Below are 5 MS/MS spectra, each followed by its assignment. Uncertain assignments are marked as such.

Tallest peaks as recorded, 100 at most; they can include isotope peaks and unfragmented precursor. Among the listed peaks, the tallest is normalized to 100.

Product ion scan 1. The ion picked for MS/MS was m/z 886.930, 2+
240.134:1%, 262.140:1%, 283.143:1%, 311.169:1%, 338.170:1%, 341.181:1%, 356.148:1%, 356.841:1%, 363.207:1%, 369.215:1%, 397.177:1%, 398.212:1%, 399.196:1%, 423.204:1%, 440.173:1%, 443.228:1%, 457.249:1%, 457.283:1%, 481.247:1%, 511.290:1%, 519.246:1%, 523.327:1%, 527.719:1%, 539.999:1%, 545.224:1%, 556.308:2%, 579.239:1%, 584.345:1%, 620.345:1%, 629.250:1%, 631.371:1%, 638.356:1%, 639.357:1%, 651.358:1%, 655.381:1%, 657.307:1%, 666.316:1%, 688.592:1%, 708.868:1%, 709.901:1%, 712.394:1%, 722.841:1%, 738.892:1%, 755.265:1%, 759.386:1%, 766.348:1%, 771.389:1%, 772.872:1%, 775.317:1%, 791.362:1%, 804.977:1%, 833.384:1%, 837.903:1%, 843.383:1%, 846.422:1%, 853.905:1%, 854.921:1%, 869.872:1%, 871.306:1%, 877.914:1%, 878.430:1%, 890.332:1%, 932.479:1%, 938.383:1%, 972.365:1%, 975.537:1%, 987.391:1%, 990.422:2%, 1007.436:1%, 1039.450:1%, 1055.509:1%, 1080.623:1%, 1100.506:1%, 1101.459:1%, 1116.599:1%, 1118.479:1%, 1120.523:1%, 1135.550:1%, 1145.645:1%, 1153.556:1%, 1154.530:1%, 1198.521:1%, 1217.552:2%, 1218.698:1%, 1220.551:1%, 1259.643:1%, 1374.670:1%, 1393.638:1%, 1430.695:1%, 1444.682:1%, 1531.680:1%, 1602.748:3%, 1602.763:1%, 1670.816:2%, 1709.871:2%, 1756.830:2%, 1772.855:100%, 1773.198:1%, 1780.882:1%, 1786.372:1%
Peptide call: VAASNIVQM(+15.99)K(+86.04)DDHDK (35%)
Annotation: 262.140 y2 | 311.169 b4-H2O | 399.196 y3 | 443.228 b5 | 556.308 b6 | 629.250 y5 | 638.356 b7-NH3 | 655.381 b7 | 657.307 y10-NH3^2 | 722.841 y11^2 | 843.383 y6 | 990.422 y7 | 1101.459 y8-NH3 | 1118.479 y8 | 1153.556 y9-CH4SO | 1217.552 y9 | 1259.643 b11 | 1374.670 b12 | 1444.682 y11 | 1602.748 y13 | 1772.855 precursor

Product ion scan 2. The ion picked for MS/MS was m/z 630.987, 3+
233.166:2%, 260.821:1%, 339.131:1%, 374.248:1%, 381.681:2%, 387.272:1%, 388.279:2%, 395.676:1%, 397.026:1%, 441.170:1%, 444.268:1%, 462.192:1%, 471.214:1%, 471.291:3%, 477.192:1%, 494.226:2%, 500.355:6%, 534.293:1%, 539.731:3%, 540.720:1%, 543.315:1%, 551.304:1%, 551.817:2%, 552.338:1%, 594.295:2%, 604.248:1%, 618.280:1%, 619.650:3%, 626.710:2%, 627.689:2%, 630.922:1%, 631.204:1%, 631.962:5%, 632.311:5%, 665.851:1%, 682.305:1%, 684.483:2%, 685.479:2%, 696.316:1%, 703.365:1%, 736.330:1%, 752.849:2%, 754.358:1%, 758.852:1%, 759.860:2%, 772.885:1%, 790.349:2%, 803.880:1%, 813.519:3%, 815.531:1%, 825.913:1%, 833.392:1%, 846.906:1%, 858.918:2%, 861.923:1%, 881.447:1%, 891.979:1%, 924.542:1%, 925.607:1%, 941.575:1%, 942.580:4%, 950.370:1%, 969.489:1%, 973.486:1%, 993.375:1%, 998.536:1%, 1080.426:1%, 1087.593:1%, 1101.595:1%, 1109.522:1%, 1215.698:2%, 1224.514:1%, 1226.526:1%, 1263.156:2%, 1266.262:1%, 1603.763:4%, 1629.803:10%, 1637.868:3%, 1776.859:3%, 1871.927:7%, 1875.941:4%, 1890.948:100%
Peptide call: DHHTADLC(+57.02)QEK(+56.03)LVLR (90%)
Annotation: 339.131 b6^2 | 387.272 y3 | 395.676 b7^2 | 471.291 y7^2 | 500.355 y4 | 539.731 b9^2 | 551.304 y8^2 | 604.248 b10^2 | 684.483 y5 | 696.316 b11^2 | 752.849 b12^2 | 790.349 b7 | 813.519 y6 | 858.918 b14^2 | 924.542 y7-NH3 | 941.575 y7 | 950.370 b8 | 1101.595 y8 | 1603.763 b13 | 1890.948 precursor

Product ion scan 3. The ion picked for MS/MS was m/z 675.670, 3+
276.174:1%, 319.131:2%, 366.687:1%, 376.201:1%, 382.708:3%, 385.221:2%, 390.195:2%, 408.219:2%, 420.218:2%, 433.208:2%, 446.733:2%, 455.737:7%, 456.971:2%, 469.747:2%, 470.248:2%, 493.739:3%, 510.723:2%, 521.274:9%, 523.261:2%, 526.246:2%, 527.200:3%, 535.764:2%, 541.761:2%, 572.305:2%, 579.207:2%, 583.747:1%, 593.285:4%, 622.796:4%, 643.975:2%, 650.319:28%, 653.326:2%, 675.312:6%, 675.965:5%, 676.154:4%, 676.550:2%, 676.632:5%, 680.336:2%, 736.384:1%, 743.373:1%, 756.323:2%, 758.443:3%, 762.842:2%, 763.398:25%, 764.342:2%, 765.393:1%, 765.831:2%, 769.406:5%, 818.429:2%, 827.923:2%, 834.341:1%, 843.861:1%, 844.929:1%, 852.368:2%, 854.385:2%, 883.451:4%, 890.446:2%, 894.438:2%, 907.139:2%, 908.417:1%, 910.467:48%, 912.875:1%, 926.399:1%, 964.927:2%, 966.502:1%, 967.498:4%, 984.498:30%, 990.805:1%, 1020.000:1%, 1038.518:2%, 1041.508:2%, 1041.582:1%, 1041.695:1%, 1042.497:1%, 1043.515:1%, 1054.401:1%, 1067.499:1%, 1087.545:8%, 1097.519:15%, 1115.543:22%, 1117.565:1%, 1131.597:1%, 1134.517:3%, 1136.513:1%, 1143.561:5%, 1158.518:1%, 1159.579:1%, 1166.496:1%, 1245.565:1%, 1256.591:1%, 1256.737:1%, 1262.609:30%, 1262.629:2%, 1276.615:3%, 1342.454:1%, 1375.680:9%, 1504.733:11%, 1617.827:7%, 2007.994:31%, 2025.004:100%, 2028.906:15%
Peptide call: KPEEAK(+86.04)NTMFLEIC(+57.02)TK (85%)
Annotation: 376.201 b6-H2O^2 | 446.733 y7-H2O^2 | 455.737 y7^2 | 521.274 y4 | 622.796 b10-H2O^2 | 650.319 y5 | 763.398 y6 | 769.406 b6 | 883.451 b7 | 910.467 y7 | 984.498 b8 | 1041.508 y8 | 1087.545 a9 | 1097.519 b9-H2O | 1115.543 b9 | 1245.565 b10-NH3 | 1256.591 y10 | 1262.609 b10 | 1375.680 b11 | 1504.733 b12 | 1617.827 b13 | 2025.004 precursor

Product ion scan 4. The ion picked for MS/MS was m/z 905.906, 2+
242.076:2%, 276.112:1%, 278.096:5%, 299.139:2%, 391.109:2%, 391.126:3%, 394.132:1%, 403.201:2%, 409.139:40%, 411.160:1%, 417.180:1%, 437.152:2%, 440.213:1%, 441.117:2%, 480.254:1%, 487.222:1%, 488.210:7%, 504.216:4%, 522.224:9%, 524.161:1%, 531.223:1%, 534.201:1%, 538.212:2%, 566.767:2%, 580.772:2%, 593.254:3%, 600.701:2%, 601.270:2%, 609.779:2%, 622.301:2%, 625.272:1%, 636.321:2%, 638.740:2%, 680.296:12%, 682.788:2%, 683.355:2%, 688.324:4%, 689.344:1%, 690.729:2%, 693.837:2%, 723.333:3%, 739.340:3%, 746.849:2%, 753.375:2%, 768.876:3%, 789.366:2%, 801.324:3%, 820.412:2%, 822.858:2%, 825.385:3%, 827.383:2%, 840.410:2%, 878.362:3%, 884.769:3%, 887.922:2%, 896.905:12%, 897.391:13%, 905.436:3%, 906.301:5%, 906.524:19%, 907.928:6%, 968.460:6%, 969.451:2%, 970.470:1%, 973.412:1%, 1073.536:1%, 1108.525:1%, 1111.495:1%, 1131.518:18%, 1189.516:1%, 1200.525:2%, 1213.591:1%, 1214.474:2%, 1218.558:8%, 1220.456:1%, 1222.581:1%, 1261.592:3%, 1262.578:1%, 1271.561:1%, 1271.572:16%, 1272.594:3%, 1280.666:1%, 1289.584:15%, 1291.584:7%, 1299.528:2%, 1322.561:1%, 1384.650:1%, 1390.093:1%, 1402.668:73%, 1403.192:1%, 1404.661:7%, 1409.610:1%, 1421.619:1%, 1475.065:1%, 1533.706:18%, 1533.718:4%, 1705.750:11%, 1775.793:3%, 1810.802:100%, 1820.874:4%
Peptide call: MVEHQK(+86.04)EYSAIMN(+0.98)GS (90%)
Annotation: 278.096 y3 | 391.126 y4-H2O | 403.201 SAIM internal | 409.139 y4 | 417.180 IMN(+0.98)G internal | 480.254 HQK(+86.04) internal | 504.216 y5-H2O | 522.224 y5 | 593.254 y6 | 601.270 b9-NH3^2 | 609.779 b9^2 | 625.272 b5 | 680.296 y7 | 896.905 precursor-H2O^2 | 897.391 precursor-NH3^2 | 968.460 b7 | 1131.518 b8 | 1200.525 b9-H2O | 1218.558 b9 | 1261.592 a10 | 1271.572 b10-H2O | 1289.584 b10 | 1384.650 b11-H2O | 1402.668 b11 | 1533.706 b12 | 1705.750 b14 | 1810.802 precursor

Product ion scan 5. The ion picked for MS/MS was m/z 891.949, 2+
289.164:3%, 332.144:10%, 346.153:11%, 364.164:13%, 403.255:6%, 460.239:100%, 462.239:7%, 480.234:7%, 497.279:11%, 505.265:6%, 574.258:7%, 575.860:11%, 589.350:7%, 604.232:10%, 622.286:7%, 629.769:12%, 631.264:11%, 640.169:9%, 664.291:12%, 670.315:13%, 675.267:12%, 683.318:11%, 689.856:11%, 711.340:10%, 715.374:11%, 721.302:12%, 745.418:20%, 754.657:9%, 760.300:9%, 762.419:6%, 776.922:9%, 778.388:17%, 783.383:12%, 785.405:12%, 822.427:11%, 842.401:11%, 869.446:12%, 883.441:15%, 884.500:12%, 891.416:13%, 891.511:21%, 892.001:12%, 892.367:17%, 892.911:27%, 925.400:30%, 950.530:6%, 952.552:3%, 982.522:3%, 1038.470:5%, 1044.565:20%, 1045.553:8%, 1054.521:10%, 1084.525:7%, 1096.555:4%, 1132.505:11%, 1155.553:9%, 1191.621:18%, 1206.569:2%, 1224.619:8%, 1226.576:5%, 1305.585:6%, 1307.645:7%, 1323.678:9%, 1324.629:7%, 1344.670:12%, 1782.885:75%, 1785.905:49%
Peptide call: VEFDTFGELK(+58.01)VPTDK (40%)
Annotation: 460.239 y4 | 574.258 b5-H2O | 745.418 y6 | 842.401 y14^2 | 883.441 precursor-NH3^2 | 925.400 b8 | 1038.470 b9 | 1044.565 y9 | 1191.621 y10 | 1206.569 b10-H2O | 1782.885 precursor

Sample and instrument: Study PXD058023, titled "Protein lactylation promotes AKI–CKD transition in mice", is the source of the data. Species sampled: Mus musculus. Protease used: trypsin. Source instrument: timsTOF Pro. The peak lists were processed by MaxQuant, which moves fragments of known charge to their 1+ m/z.